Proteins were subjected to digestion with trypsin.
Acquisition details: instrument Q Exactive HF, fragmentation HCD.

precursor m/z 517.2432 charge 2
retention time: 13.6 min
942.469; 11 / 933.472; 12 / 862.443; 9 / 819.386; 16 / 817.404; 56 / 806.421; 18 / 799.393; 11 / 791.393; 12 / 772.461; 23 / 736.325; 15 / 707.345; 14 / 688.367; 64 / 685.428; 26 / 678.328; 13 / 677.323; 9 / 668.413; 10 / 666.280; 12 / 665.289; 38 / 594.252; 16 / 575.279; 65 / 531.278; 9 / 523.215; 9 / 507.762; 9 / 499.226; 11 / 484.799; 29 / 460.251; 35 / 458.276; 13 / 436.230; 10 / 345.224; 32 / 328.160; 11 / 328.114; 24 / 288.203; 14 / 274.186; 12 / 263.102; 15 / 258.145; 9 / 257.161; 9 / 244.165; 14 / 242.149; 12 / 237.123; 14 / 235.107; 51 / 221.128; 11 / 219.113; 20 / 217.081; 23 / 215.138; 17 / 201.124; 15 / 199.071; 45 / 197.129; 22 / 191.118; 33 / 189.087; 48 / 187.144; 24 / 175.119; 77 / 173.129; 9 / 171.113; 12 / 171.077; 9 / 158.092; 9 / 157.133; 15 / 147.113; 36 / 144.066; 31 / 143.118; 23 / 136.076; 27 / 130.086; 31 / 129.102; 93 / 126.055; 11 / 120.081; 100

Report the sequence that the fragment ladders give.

Precursor neutral mass is 1032.472 Da (m/z 517.2432, charge state 2+).

The y series is read from the C-terminus and starts from water plus a proton (19.018):
y1 175.119: +156.101 = R
y2 274.186: +99.067 = V
y3 345.224: +71.038 = A
y4 460.251: +115.027 = D
y5 575.279: +115.028 = D
y6 688.367: +113.088 = L/I
y7 817.404: +129.037 = E
Final y -> MH+: 216.08 = tentatively C + L/I, or D + T, or E + S, order unknown

Result: [gap 216.08]ELDDAVR, incomplete where a mass is shown. Leu and Ile weigh the same, so both are written L.

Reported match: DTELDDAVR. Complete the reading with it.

216.08: DT, 216.075 by calculation
The whole peptide comes to 1032.472 Da, against 1032.472 measured.

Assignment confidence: high
Peak annotations: 175.119 = y(1) +R, 274.186 = y(2) +V, 345.224 = y(3) +A, 460.251 = y(4) +D, 575.279 = y(5) +D, 688.367 = y(6) +L, 817.404 = y(7) +E, 217.081 = b(2) +DT, 158.092 = y(1)-NH3, 257.161 = y(2)-NH3, 799.393 = y(7)-H2O, 199.071 = b(2)-H2O, 328.114 = b(3)-H2O, 189.087 = a(2)